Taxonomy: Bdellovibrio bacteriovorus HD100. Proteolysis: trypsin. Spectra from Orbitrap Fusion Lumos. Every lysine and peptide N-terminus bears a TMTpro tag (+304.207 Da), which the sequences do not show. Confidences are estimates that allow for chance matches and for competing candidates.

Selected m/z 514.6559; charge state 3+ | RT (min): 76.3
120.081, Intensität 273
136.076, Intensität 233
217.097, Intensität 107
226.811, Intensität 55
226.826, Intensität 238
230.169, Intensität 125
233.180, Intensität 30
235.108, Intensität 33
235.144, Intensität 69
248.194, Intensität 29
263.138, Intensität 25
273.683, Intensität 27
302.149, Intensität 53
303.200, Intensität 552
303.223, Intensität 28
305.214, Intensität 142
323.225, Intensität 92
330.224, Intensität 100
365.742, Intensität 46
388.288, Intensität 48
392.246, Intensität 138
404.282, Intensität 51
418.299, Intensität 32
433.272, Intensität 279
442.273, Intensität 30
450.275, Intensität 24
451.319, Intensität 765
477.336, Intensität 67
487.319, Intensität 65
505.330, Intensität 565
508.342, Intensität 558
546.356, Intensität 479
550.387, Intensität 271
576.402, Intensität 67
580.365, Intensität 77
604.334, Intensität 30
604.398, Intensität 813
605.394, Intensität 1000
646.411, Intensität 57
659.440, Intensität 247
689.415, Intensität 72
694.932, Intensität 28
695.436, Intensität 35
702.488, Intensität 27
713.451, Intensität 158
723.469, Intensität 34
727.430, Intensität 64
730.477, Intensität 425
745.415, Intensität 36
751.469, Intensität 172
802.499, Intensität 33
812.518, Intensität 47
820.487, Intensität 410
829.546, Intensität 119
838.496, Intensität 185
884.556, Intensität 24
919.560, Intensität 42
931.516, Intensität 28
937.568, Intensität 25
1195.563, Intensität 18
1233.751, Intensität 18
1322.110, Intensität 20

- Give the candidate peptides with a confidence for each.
  SLVFSVPGK
Confidence in the match: very high
Competing matches: nothing close

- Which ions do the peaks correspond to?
  120.08,imm F
217.10,FS-H2O internal
235.11,FS internal
303.20,y3^2
305.21,tag ion
392.25,b1
451.32,y1
477.34,a2
487.32,b2-H2O
505.33,b2
508.34,y2
576.40,a3
604.40,b3
605.39,y3
723.47,a4
751.47,b4
820.49,b5-H2O
838.50,b5
919.56,b6-H2O
937.57,b6

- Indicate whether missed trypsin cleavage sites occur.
  Missed sites: 0.